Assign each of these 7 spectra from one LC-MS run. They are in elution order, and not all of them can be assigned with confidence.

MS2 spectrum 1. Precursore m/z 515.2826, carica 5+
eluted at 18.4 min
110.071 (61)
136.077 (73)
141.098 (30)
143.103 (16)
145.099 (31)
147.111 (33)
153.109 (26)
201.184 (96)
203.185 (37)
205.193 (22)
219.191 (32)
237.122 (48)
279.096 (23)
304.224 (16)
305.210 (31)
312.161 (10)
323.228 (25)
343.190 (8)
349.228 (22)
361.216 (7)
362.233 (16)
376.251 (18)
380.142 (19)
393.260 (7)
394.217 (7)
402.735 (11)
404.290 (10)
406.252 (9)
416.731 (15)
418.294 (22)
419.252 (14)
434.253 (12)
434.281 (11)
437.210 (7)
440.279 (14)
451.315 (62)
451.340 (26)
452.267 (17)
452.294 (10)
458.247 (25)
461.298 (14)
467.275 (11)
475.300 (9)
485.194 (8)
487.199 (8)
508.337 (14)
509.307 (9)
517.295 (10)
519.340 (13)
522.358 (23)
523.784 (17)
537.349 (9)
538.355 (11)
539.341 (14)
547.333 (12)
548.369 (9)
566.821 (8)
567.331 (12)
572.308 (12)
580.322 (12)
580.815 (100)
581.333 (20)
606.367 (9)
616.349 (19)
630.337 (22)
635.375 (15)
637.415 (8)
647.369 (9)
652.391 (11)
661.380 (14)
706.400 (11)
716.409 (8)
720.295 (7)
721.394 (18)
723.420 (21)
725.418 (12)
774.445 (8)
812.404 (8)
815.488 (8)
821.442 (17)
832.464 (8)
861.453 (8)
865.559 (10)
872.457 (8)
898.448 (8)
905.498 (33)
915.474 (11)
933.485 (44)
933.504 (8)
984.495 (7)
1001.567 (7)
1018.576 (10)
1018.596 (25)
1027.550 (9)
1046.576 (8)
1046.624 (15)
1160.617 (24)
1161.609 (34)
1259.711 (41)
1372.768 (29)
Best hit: (+304.21)-LDYLDLYLVHWPMSAK(+304.21)
Match confidence: 0.20
Not ruled out: (+304.21)-NC(+57.02)PRITDIRM(+15.99)ETTGVGK(+304.21) (prob. 0.15)
Assignments, taking the likeliest candidate: 580.815 y7^2+, 136.077 immonium Y, 451.315 y1, 110.071 immonium H, 1259.711 y8, 305.210 tag ion, 1372.768 y9, 1160.617 y7, 522.358 y2, 630.337 y8^2+, 418.294 b1, 419.252 y5^2+, 572.308 y7-17^2+

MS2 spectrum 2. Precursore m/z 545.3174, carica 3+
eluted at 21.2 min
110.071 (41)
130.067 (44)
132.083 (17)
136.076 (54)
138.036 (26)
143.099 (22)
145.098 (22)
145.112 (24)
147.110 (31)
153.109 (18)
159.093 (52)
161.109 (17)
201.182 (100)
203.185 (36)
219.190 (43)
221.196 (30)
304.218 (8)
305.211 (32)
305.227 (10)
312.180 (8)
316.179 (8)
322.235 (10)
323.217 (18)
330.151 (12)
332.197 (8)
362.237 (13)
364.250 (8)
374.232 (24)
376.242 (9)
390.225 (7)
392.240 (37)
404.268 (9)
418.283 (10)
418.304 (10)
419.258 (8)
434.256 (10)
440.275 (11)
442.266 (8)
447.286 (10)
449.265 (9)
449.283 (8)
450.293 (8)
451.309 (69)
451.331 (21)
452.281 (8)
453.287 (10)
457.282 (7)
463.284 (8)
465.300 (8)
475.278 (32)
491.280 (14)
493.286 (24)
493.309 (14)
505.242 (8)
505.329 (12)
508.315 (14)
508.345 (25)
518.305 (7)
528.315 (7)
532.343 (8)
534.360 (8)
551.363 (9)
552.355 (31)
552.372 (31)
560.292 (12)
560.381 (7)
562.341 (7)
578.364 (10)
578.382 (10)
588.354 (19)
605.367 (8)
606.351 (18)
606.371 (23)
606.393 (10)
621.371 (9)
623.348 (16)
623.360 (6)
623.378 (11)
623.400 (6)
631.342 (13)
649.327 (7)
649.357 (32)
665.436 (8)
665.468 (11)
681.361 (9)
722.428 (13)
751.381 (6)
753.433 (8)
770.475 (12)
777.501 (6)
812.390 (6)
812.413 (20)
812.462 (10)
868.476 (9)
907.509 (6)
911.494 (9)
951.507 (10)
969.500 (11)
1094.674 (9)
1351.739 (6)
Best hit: (+304.21)-STLFN(+0.98)TLTK(+304.21)
Match confidence: 0.95
Assignments: 451.309 y1, 392.240 b1, 305.211 tag ion, 475.278 b2-18, 552.372 y2, 493.286 b2, 606.371 b3, 588.354 b3-18, 969.500 b6, 578.382 a3, 951.507 b6-18, 868.476 b5, 665.436 y3, 364.250 a1, 465.300 a2, 753.433 b4, 534.360 y2-18, 562.341 y7-18^2+

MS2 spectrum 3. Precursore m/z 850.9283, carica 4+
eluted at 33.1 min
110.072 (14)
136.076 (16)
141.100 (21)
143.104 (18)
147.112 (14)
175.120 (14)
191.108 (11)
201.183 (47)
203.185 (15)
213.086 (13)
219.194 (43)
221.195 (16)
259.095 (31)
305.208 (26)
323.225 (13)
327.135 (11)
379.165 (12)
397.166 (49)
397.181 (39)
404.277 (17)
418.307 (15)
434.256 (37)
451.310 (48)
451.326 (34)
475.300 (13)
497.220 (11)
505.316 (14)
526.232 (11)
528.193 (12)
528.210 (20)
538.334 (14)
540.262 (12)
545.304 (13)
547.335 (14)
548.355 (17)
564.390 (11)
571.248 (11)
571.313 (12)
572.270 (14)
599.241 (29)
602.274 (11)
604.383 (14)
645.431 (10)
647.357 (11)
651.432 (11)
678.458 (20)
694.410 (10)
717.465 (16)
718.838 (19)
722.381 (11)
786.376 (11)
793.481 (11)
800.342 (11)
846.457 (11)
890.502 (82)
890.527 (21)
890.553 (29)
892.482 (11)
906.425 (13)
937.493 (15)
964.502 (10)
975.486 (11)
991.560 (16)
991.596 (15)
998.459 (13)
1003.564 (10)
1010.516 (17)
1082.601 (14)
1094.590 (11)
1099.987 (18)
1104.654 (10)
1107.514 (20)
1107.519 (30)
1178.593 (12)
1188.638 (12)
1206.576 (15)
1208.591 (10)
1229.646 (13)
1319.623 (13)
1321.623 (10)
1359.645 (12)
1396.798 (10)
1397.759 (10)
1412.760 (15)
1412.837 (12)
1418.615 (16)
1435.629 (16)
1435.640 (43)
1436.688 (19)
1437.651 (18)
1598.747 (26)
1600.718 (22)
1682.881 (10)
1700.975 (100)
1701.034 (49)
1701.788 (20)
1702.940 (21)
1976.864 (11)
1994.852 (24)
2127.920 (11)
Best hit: (+304.21)-EHMGFSNVNDYPPSDMAVLTPDNLK(+304.21) with an M+1 precursor
Match confidence: 0.75
Not ruled out: (+304.21)-EHMGFSNVN(+0.98)DYPPSDMAVLTPDNLK(+304.21) (prob. 0.20)
Assignments, taking the likeliest candidate: 1435.640 b10, 434.256 b1, 451.326 y1, 1107.519 b7, 1598.747 b11, 1994.852 b15, 890.527 y5, 678.458 y3, 136.076 immonium Y, 991.560 y6, 1418.615 b10-17, 1206.576 b8, 110.072 immonium H, 571.313 b2, 1178.593 a8, 892.482 y14-18^2+, 1976.864 b15-18, 793.481 y4, 694.410 y10-18^2+, 1104.654 y7

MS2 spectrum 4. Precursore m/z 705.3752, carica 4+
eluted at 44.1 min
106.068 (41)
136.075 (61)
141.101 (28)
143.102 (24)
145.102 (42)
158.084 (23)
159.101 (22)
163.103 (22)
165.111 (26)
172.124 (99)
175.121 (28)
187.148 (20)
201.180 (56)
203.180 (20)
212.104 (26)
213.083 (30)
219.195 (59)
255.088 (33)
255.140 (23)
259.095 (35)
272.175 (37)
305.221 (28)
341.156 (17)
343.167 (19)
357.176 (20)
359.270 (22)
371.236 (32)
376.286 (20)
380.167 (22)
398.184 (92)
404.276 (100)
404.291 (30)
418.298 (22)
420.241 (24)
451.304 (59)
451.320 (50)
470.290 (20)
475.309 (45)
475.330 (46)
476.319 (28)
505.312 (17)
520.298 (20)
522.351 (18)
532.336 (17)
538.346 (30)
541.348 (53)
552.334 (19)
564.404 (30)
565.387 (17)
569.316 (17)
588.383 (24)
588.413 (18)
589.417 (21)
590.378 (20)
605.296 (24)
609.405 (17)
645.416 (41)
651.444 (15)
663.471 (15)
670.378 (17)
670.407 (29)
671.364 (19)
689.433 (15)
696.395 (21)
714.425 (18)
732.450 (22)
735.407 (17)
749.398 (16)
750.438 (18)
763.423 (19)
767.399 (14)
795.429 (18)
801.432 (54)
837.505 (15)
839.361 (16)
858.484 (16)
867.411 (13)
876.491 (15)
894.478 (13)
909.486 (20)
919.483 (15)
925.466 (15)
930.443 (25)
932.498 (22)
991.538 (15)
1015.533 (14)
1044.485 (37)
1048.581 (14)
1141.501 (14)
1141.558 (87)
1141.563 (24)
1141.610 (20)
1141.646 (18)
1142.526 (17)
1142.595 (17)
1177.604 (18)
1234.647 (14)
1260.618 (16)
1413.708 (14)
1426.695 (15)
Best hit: (+304.21)-VALGSSGN(+0.98)GETITALPNEMEAVVPR with an M+1 precursor
Match confidence: 0.85
Assignments: 404.276 b1, 801.432 y7, 541.348 y5, 475.309 b2, 645.416 b4, 272.175 y2, 371.236 y3, 175.121 y1, 1141.563 y10, 255.140 y2-17, 732.450 b5, 589.417 b3 isotope, 376.286 a1, 588.413 b3, 1177.604 b10, 670.378 y6, 858.484 b7-18, 1260.618 b11-18, 991.538 b8

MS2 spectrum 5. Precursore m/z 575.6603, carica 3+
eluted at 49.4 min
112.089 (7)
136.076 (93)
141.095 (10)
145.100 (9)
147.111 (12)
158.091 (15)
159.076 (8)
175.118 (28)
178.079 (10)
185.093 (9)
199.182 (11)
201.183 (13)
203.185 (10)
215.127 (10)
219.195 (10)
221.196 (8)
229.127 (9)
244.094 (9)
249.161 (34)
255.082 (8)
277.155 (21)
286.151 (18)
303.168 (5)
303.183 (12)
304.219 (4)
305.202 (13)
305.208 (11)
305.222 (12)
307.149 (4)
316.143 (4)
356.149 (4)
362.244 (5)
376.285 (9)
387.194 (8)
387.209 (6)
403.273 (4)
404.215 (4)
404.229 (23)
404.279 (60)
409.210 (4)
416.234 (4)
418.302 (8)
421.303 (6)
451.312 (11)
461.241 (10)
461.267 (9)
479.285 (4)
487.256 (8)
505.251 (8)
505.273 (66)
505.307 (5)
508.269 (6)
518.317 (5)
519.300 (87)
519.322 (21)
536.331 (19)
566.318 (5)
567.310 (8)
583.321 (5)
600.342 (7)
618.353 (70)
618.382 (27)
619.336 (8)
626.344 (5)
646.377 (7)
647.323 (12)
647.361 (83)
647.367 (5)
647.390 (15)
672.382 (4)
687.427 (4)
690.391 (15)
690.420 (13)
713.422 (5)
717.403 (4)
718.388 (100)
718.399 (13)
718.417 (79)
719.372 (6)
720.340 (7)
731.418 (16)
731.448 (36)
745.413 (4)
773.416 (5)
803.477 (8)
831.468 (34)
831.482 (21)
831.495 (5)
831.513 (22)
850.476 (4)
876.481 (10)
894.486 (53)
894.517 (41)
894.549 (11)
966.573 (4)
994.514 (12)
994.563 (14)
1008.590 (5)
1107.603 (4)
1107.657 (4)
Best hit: (+304.21)-VN(+0.98)QAIYLLTTGAR
Match confidence: 0.95
Assignments: 136.076 immonium Y, 519.300 b2, 618.353 y6, 505.273 y5, 404.279 b1, 894.517 y8, 731.448 y7, 249.161 internal IY-28, 175.118 y1, 404.229 y4, 277.155 internal IY, 831.482 b5, 286.151 y3-17, 158.091 y1-17, 994.563 b6, 718.399 b4, 303.183 y3, 876.481 y8-18, 229.127 y2-17, 376.285 a1, 244.094 internal N(+0.98)Q, 159.076 internal TG, 387.194 y4-17, 487.256 y5-18, 600.342 y6-18, 647.367 b3, 713.422 y7-18, 1107.657 b7

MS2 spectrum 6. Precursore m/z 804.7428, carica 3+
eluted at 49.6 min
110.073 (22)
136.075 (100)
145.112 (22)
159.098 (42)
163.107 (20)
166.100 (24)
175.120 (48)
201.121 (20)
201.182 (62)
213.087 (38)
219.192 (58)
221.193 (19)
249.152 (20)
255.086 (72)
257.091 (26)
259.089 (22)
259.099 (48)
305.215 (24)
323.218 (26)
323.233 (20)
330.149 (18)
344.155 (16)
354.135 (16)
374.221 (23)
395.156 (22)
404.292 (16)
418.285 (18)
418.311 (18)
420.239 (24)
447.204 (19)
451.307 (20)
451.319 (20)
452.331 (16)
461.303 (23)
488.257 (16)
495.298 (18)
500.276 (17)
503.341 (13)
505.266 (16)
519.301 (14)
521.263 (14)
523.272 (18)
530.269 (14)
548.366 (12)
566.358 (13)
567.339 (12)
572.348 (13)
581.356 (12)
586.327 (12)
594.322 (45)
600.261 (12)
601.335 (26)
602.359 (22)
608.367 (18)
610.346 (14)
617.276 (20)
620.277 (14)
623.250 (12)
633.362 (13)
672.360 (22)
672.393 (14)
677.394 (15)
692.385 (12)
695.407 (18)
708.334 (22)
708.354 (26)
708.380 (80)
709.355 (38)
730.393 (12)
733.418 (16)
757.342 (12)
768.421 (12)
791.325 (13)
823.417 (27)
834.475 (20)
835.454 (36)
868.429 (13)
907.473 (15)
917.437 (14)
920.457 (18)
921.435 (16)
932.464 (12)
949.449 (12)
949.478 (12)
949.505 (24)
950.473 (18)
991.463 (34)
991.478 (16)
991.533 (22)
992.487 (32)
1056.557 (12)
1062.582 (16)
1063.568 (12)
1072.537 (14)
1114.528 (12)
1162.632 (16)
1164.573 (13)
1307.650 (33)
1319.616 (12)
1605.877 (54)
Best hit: (+304.21)-SMANPDAINMINYALNQAR with an M+1 precursor
Match confidence: 0.45
Not ruled out: (+304.21)-SMAN(+0.98)PDAINMINYALNQAR (prob. 0.40)
Assignments, taking the likeliest candidate: 136.075 immonium Y, 175.120 y1, 594.322 b3, 709.355 b4 isotope, 835.454 y7, 1307.650 y11, 992.487 b7 isotope, 601.335 y5, 708.354 b4, 305.215 tag ion, 374.221 y3, 495.298 a2, 950.473 y8 isotope, 523.272 y9-17^2+, 920.457 b6, 991.478 b7, 488.257 y4, 1062.582 y9, 505.266 b2-18, 932.464 y8-17, 949.478 y8

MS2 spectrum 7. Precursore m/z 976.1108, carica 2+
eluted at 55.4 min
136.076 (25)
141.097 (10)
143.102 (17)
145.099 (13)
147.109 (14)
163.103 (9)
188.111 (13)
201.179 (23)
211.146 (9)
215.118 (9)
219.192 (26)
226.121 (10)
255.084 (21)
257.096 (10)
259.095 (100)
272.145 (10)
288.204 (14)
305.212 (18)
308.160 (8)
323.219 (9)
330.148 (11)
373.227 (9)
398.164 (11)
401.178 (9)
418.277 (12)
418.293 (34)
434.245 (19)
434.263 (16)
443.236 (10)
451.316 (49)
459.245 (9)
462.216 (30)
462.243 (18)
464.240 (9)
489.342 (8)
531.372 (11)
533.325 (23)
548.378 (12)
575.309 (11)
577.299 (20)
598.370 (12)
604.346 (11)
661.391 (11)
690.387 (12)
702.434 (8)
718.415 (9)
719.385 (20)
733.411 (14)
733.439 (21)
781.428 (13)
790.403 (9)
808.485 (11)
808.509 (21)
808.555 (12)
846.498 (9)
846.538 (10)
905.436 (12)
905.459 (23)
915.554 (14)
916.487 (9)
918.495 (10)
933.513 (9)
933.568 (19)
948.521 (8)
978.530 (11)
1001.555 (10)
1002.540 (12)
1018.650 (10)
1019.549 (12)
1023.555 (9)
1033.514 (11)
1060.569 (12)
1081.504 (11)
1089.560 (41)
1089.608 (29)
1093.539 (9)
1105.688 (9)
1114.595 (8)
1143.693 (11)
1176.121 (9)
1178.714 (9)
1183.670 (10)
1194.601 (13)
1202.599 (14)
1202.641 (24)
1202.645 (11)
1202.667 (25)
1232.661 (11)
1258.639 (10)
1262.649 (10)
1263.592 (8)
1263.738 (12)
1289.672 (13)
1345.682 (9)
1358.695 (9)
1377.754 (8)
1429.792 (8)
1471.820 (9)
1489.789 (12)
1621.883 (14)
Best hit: (+304.21)-ILSDLSPIPLFK(+304.21)
Match confidence: 0.75
Assignments: 451.316 y1, 418.293 b1, 733.439 b4, 808.509 y4, 933.568 b6, 305.212 tag ion, 915.554 b6-18, 531.372 b2, 1143.693 b8, 1018.650 y6, 846.538 b5, 1105.688 y7

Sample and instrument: Biological source: Arachis hypogaea. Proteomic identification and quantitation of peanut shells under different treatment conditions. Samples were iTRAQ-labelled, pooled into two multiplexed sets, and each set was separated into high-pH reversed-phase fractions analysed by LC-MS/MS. The sample: run type: fraction series; material: shell; extract: high-pH reversed-phase peptide fraction; itraq channels: mixed treatment conditions. Protease used: trypsin. Instrument: TripleTOF 5600.